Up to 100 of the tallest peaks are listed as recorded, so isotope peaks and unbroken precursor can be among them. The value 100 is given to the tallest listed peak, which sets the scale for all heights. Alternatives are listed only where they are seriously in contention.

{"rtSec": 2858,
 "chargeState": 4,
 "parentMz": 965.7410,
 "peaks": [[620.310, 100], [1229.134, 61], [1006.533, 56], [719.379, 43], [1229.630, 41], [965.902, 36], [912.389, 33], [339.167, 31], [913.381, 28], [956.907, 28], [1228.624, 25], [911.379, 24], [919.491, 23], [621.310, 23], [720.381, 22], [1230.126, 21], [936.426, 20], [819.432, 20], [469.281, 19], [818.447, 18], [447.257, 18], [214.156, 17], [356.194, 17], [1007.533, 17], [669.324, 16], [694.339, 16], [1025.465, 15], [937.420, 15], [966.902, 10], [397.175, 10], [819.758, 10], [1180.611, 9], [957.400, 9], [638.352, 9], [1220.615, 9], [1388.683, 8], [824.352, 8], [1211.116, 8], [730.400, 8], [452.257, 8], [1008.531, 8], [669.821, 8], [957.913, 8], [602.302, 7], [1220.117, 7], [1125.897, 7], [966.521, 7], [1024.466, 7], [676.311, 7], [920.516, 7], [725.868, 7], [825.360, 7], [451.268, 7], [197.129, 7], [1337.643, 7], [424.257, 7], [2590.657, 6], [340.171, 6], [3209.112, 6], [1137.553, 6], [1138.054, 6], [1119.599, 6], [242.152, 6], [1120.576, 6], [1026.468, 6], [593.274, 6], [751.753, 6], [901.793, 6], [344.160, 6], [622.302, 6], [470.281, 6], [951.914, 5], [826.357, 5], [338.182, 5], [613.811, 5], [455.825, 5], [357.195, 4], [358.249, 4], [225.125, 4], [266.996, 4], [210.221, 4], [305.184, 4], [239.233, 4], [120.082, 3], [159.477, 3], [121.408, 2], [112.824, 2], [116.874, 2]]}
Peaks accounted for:
| m/z | ion |
|---|---|
| 120.08 | imm. F |
| 197.13 | int. VP |
| 214.16 | a2 |
| 225.13 | b2-NH3 |
| 242.15 | b2 |
| 305.18 | y3 |
| 338.18 | b3-H2O |
| 339.17 | b3-NH3 |
| 340.17 | b3-NH3 isotope |
| 344.16 | int. QTN |
| 356.19 | b3 |
| 357.20 | b3 isotope |
| 397.18 | int. PPSD |
| 451.27 | b4-H2O |
| 452.26 | b4-NH3 |
| 469.28 | b4 |
| 470.28 | b4 isotope |
| 593.27 | int. PYFGQ |
| 602.30 | y6-H2O |
| 620.31 | y6 |
| 621.31 | y6 isotope |
| 638.35 | int. PPSDIK |
| 719.38 | y7 |
| 720.38 | y7 isotope |
| 818.45 | y8 |
| 819.43 | y24 3+ |
| 919.49 | y9 |
| 1006.53 | y10 |
| 1007.53 | y10 isotope |
| 1008.53 | y10 2nd isotope |
| 1119.60 | y11 |
| 1220.12 | y24-NH3 2+ |
| 1220.62 | y24-NH3 2+ isotope |
| 1228.62 | y24 2+ |
| 1229.13 | y24 2+ isotope |
| 1229.63 | y24 2+ 2nd isotope |
| 1230.13 | y24 2+ 3rd isotope |
Sequence: QINLPYFGQTNQPPSDIKPDGSSQQLSTVVPSMGTK, highly likely
Mods: none | Precursor mass error: +6.5 ppm | Intensity explained: 58% | Residues the ladder does not order: Q1-I2, P5-Q12, P13-Q25, P31-M33, G34-K36

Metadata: Sample species: Homo sapiens. The sample was digested using trypsin. How were the ions fragmented? By HCD.